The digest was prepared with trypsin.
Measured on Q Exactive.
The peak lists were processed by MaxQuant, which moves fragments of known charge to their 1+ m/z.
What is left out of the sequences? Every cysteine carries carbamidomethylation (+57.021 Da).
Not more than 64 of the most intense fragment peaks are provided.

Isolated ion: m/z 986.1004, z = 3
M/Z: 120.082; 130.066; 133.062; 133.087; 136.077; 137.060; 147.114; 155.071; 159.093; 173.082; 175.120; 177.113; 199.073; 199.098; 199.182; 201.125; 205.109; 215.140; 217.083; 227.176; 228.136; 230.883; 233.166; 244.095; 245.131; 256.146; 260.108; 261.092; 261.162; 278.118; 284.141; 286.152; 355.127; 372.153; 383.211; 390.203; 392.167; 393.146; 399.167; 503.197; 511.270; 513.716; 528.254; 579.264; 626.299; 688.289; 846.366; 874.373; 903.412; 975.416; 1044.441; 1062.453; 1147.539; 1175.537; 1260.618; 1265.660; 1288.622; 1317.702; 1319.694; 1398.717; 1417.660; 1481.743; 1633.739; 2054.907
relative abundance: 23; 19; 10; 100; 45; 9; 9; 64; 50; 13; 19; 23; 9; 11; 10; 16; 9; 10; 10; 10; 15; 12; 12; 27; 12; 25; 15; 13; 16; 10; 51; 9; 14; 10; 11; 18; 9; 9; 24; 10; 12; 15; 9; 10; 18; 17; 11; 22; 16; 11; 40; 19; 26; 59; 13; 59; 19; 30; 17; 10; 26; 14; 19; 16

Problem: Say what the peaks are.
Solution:
136.08 Y immonium
159.09 W immonium
199.10 b4-NH3++
260.11 y2-H2O
261.09 y2-NH3
278.12 y2
372.15 internal QDQ
383.21 internal PWV
393.15 y3
399.17 internal DPW
503.20 y4-H2O
511.27 internal PWVQ
528.25 b5
579.26 b10-H2O++
626.30 internal PWVQD
688.29 b6
874.37 b7
903.41 y7
975.42 b8
1044.44 b9-H2O
1062.45 b9
1147.54 a10
1175.54 b10
1260.62 a11
1288.62 b11
1417.66 b12
1633.74 b14

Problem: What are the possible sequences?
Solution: {"RDAANCWTSLLESEYAADPWVQDQM": "99%"}